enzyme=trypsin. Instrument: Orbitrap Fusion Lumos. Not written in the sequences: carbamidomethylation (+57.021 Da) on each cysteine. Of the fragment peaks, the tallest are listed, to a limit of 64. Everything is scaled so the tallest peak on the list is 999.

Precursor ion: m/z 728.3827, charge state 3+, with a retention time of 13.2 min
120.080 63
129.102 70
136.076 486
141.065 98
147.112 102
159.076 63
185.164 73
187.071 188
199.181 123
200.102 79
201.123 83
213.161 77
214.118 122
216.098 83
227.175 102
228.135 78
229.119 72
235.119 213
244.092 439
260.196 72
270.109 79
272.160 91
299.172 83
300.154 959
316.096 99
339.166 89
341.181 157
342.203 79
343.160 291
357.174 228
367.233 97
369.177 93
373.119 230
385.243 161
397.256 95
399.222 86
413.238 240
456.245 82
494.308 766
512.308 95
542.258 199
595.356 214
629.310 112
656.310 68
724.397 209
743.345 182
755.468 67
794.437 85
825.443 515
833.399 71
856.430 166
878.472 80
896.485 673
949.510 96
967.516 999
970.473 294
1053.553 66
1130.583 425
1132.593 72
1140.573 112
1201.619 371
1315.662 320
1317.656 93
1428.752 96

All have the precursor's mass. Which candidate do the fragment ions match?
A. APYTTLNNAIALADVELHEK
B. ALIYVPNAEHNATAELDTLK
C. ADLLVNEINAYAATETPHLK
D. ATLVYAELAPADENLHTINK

(C)
The b and y ions that match come to 4 for A, 2 for B, 18 for C and 2 for D.

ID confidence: 0.99
Fragment annotation: y1-H2O at 129.102, imm(Y) at 136.076, y1 at 147.112, a2 at 159.076, internal-LV-CO at 185.164, b2 at 187.071, internal-LL-CO at 199.181, internal-DL-CO at 201.123, internal-LV at 213.161, internal-VN at 214.118, internal-NE-CO at 216.098, internal-LL at 227.175, internal-IN at 228.135, internal-DL at 229.119, internal-PH at 235.119, internal-NE at 244.092, y2 at 260.196, a3 at 272.160, internal-INA at 299.172, b3 at 300.154, internal-NEI-H2O at 339.166, internal-DLL at 342.203, internal-VNE at 343.160, internal-NEI at 357.174, a4 at 385.243, y3 at 397.256, b4 at 413.238, internal-LVNE at 456.245, y4 at 494.308, b5 at 512.308, y5 at 595.356, y6 at 724.397, y7 at 825.443, y8-H2O at 878.472, y8 at 896.485, y9-H2O at 949.510, y9 at 967.516, b10 at 1053.553, y10 at 1130.583, y11 at 1201.619, y12 at 1315.662, y13 at 1428.752